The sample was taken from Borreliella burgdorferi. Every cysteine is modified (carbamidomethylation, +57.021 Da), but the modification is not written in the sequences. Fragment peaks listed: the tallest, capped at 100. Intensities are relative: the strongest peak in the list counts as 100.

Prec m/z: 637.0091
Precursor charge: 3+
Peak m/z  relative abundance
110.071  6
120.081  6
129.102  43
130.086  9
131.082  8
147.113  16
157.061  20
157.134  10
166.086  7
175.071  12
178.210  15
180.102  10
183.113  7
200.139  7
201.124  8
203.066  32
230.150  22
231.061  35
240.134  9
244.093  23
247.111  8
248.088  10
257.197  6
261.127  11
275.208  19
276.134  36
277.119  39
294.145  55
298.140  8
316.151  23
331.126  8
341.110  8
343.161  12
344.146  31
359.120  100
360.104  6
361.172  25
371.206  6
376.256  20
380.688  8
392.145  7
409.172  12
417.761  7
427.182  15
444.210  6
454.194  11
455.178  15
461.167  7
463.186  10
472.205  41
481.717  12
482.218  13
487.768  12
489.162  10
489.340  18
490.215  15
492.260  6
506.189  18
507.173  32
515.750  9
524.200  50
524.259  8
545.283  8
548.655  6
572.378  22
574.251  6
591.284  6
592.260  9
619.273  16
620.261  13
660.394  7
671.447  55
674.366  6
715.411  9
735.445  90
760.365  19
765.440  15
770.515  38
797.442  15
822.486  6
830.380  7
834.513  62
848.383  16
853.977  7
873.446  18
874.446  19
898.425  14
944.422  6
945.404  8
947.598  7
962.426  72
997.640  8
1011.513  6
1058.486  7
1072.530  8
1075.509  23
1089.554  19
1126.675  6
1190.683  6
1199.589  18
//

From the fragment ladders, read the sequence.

The precursor appears at m/z 637.0091 with charge 3+; its neutral mass is 1908.005 Da.

y ladder from the C-terminus, baseline water + proton = 19.018:
y1 147.113: +128.095 = K
y2 275.208: +128.095 = K
y3 376.256: +101.048 = T
y4 489.340: +113.084 = L/I
y6 735.445: +246.105 = a gap (could be M(+15.99) + V, in either order)
y7 834.513: +99.068 = V
y8 947.598: +113.085 = L/I
y10 1190.683: +243.085 = a gap (could be D + Q, or E + N, or G + W, in either order)
Last y ion to whole peptide (MH+): 718.33 = residues left unassigned

Series: b; read from: N-terminus; start: a proton (1.007):
b2 203.066: +202.059 = a gap (could be A + M, or D + S, in either order)
b3 316.151: +113.085 = L/I
b4 463.186: +147.035 = M(+15.99)
b? 848.383: +385.197 = residues left unassigned
b? 962.426: +114.043 = N
b? 1075.509: +113.083 = L/I

Across the two ladders, b 463.186 to the complement of y 1190.683: 256.15 = a gap (could be K + Q, in either order)
Across the two ladders, b 848.383 to the complement of y 1190.683: 129.05 = E

The steps fix <gap 202.059>LM(+15.99)<gap 256.15>ENLV<gap 246.105>LTKK, where a mass stands for residues that they leave open. L is written for L/I.

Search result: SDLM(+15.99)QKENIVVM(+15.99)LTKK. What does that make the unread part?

The gap of 202.059 is SD, calculated 202.059.
The gap of 256.15 is QK, calculated 256.154.
The gap of 246.105 is VM(+15.99), calculated 246.104.
The peptide's calculated mass is 1908.006 Da.

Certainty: almost certain, 99%
Identified fragments:
mz,ion
129.102,y1-H2O
130.086,y1-NH3
147.113,y1
175.071,a2
203.066,b2
257.197,y2-H2O
275.208,y2
298.140,b3-H2O
316.151,b3
376.256,y3
417.761,y7^2
463.186,b4
481.717,b8^2
482.218,b8^2 M+1
489.340,y4
572.378,y5-CH4SO
671.447,y6-CH4SO
715.411,y12-NH3^2
735.445,y6
765.440,y13-CH4SO^2
770.515,y7-CH4SO
797.442,y13^2
830.380,b7-H2O
834.513,y7
848.383,b7
853.977,y14^2
873.446,b15-NH3^2
898.425,b8-CH4SO
944.422,b8-H2O
945.404,b8-NH3
947.598,y8
962.426,b8
997.640,y9-CH4SO
1011.513,b9-CH4SO
1058.486,b9-NH3
1075.509,b9
1126.675,y10-CH4SO
1190.683,y10